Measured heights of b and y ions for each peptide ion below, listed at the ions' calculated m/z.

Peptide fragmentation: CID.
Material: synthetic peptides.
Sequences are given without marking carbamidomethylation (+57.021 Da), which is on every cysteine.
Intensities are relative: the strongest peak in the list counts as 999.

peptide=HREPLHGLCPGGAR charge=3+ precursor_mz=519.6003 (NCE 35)
(175.12, 172) "y1+"
(212.11, 11) "b3++"
(229.13, 23) "y5++"
(246.16, 23) "y2+"
(260.63, 46) "b4++"
(294.17, 69) "b2+"
(303.18, 57) "y3+"
(309.14, 34) "y6++"
(317.18, 23) "b5++"
(360.20, 46) "y4+"
(365.69, 11) "y7++"
(385.71, 390) "b6++"
(394.20, 23) "y8++"
(414.22, 586) "b7++"
(423.21, 103) "b3+"
(457.25, 999) "y5+"
(462.73, 471) "y9++"
(470.76, 471) "b8++"
(550.77, 494) "b9++"
(567.80, 57) "y11++"
(599.30, 34) "b10++"
(617.28, 482) "y6+"
(627.81, 34) "b11++"
(632.32, 126) "y12++"
(633.35, 448) "b5+"
(656.32, 46) "b12++"
(691.84, 69) "b13++"
(710.37, 57) "y13++"
(730.37, 207) "y7+"
(770.41, 115) "b6+"
(787.39, 689) "y8+"
(827.43, 11) "b7+"
(924.45, 34) "y9+"
(940.51, 34) "b8+"

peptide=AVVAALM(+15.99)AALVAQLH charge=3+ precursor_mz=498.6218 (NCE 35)
(156.08, 150) "y1+"
(171.11, 110) "b2+"
(199.11, 10) "y3++"
(234.63, 20) "y4++"
(269.16, 80) "y2+"
(270.18, 120) "b3+"
(284.17, 180) "y5++"
(341.22, 130) "b4+"
(397.22, 280) "y3+"
(412.26, 90) "b5+"
(468.26, 859) "y4+"
(485.26, 519) "y9++"
(525.34, 60) "b6+"
(541.80, 160) "y10++"
(567.32, 380) "y5+"
(577.32, 150) "y11++"
(612.84, 450) "y12++"
(662.38, 999) "y13++"
(672.37, 30) "b7+"
(680.41, 240) "y6+"
(743.41, 80) "b8+"
(751.45, 40) "y7+"
(814.45, 180) "b9+"
(822.48, 20) "y8+"
(927.53, 250) "b10+"
(1026.60, 10) "b11+"

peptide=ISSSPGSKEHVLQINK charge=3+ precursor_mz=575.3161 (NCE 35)
(201.12, 60) "b2+"
(261.16, 10) "y2+"
(357.73, 40) "y6++"
(374.24, 20) "y3+"
(375.19, 20) "b4+"
(426.26, 20) "y7++"
(490.78, 30) "y8++"
(502.30, 100) "y4+"
(505.75, 70) "b10++"
(554.83, 10) "y9++"
(555.28, 90) "b11++"
(598.34, 10) "y10++"
(611.82, 20) "b12++"
(615.38, 90) "y5+"
(616.29, 30) "b7+"
(626.85, 30) "y11++"
(675.38, 410) "y12++"
(675.85, 410) "b13++"
(714.45, 50) "y6+"
(718.90, 230) "y13++"
(732.40, 40) "b14++"
(744.39, 30) "b8+"
(762.41, 999) "y14++"
(789.42, 80) "b15++"
(805.93, 699) "y15++"
(851.51, 10) "y7+"
(873.43, 10) "b9+"

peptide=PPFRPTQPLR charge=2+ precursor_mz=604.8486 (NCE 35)
(175.12, 83) "y1+"
(342.18, 21) "b3+"
(385.26, 104) "y3+"
(412.72, 83) "b7++"
(461.25, 62) "b8++"
(498.28, 208) "b4+"
(507.80, 62) "y8++"
(513.31, 42) "y4+"
(517.79, 104) "b9++"
(556.32, 166) "y9++"
(595.34, 999) "b5+"
(696.38, 21) "b6+"
(711.41, 603) "y6+"
(824.44, 229) "b7+"
(1034.58, 416) "b9+"